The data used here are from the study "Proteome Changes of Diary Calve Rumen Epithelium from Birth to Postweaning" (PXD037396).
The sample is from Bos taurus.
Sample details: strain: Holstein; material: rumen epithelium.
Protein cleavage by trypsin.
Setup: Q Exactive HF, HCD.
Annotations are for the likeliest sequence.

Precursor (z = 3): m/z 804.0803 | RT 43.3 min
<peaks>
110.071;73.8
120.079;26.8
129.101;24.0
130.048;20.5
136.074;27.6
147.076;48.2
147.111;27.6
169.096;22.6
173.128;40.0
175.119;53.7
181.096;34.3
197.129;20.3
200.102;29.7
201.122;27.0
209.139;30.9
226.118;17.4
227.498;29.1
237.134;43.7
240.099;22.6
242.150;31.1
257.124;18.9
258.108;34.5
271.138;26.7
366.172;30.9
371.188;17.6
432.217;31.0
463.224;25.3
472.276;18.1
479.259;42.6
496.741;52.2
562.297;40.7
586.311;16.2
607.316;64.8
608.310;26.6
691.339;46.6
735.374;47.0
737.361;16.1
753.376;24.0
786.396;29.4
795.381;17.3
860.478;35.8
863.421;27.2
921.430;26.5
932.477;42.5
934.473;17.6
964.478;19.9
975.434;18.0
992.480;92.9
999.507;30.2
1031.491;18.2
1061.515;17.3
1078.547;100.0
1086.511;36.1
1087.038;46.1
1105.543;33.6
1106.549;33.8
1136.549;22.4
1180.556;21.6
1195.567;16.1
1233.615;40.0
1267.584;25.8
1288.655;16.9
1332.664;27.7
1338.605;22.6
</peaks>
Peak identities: 1078.547: y(9)+ | 992.480: b(8)+ | 110.071: imm. H | 607.316: b(5)+ | 496.741: b(8)++ | 147.076: y(1)+ | 735.374: b(6)+ | 691.339: internal-PEVHVE | 237.134: b(2)+ | 479.259: b(4)+ | 562.297: internal-PEVHV | 1233.615: b(10)+ | 258.108: y(2)-NH3+ | 1106.549: b(9)+ isotope | 1105.543: b(9)+ | 242.150: internal-LQ | 432.217: b(7)++ | 209.139: a(2)+ | 366.172: b(3)+ | 1332.664: b(11)+ | 863.421: b(7)+ | 608.310: b(10)-H2O++ | 463.224: internal-PEVH | 753.376: y(6)+ | 130.048: y(1)-NH3+ | 197.129: internal-VP | 964.478: y(8)-NH3+ | 257.124: y(2)-H2O+ | 975.434: b(8)-NH3+ | 371.188: y(3)-NH3+ | 1061.515: y(9)-NH3+ | 1288.655: y(11)-NH3+
Candidates, best first:
  HVELQQQELQVPEVHVELQQ (near certain)
Mods: none
Share of listed intensity explained: 58%
Bond coverage: 12 of 19
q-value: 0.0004
Order not shown by the fragments: H1-V2, P12-V14, H15-Q19